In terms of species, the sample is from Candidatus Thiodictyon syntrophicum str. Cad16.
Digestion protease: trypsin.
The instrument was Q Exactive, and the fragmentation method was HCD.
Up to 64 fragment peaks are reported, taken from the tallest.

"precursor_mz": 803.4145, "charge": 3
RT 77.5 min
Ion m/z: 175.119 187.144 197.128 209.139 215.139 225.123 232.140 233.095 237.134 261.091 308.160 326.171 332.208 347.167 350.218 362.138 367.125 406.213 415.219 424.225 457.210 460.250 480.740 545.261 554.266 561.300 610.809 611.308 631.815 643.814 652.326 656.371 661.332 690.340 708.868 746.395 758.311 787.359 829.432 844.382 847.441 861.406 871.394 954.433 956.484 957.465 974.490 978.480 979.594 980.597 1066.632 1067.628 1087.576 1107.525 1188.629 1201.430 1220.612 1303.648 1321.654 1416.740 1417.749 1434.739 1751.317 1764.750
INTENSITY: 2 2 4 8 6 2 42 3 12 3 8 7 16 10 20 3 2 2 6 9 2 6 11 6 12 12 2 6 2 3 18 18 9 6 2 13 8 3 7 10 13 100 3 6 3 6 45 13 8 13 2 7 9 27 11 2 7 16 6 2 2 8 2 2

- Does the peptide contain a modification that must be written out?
  The answer is no.

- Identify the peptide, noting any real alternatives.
  1. HVLPNGQTMELTLLGNETLDGR, very high

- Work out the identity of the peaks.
  175.119 [y(1)]; 187.144 [int(LT-CO)]; 197.128 [int(LT-H2O)]; 209.139 [a(2)]; 215.139 [int(LT)]; 232.140 [y(2)]; 233.095 [int(TM)]; 237.134 [b(2)]; 261.091 [int(ME)]; 332.208 [b(3)-H2O]; 347.167 [y(3)]; 350.218 [b(3)]; 362.138 [int(TME)]; 415.219 [b(8)-H2O 2+]; 424.225 [b(8) 2+]; 460.250 [y(4)]; 480.740 [b(9)-H2O 2+]; 545.261 [b(10)-H2O 2+]; 554.266 [b(10) 2+]; 561.300 [y(5)]; 610.809 [b(11) 2+]; 652.326 [b(12)-H2O 2+]; 661.332 [b(12) 2+]; 690.340 [y(6)]; 708.868 [b(13)-H2O 2+]; 746.395 [b(7)]; 787.359 [y(7)-NH3]; 829.432 [b(8)-H2O]; 844.382 [y(8)-NH3]; 847.441 [b(8)]; 861.406 [y(8)]; 956.484 [y(9)-H2O]; 957.465 [y(9)-NH3]; 974.490 [y(9)]; 978.480 [b(9)]; 1087.576 [y(10)]; 1107.525 [b(10)]; 1188.629 [y(11)]; 1220.612 [b(11)]; 1303.648 [b(12)-H2O]; 1321.654 [b(12)]; 1416.740 [b(13)-H2O]; 1417.749 [b(13)-H2O isotope]; 1434.739 [b(13)]

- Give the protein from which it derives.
  DUF4412 domain-containing protein (THSYN_13860, A0A2K8UGP7), residues 158 to 179.

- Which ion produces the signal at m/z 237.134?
  The peak at m/z 237.134 is assigned to b(2), which represents the first 2 residues (HV), charge 1+.